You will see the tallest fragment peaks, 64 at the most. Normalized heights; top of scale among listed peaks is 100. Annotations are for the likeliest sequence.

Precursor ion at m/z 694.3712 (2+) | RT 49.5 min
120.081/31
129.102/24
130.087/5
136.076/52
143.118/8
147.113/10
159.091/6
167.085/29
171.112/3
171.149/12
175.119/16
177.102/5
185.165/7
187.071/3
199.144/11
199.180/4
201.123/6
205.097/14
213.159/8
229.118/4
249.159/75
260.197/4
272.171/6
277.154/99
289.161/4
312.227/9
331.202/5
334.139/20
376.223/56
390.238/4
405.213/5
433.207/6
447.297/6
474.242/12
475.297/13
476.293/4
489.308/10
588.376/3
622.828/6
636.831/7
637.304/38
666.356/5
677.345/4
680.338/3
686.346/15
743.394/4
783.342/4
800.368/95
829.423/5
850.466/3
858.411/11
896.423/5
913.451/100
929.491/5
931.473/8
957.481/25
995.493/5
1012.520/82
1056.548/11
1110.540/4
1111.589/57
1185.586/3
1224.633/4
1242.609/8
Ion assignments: [(175.12, "y1"), (289.16, "y2"), (474.24, "y4"), (637.30, "y5"), (800.37, "y6"), (913.45, "y7"), (1012.52, "y8"), (1111.59, "y9"), (277.15, "b2"), (376.22, "b3"), (588.38, "b5"), (783.34, "y6-NH3"), (896.42, "y7-NH3"), (995.49, "y8-NH3"), (249.16, "a2"), (171.15, "int. VV-CO"), (185.17, "int. LV-CO"), (199.14, "int. VV"), (213.16, "int. LV"), (312.23, "int. LVV"), (136.08, "imm. Y")]
Matches:
1. YLVVLYYNANR (confidence 99%)
Molecular formula: C66H98N16O17
Calculated monoisotopic mass: 1386.7296 Da
Error: -1.3 ppm
Observed mass: 1386.728 Da
Order taken from the database: Y1-L2, N8-A9

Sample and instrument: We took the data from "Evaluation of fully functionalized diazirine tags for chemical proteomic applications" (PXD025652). Sample: Homo sapiens. Proteins were subjected to digestion with trypsin. Acquired on Orbitrap Fusion Lumos with HCD.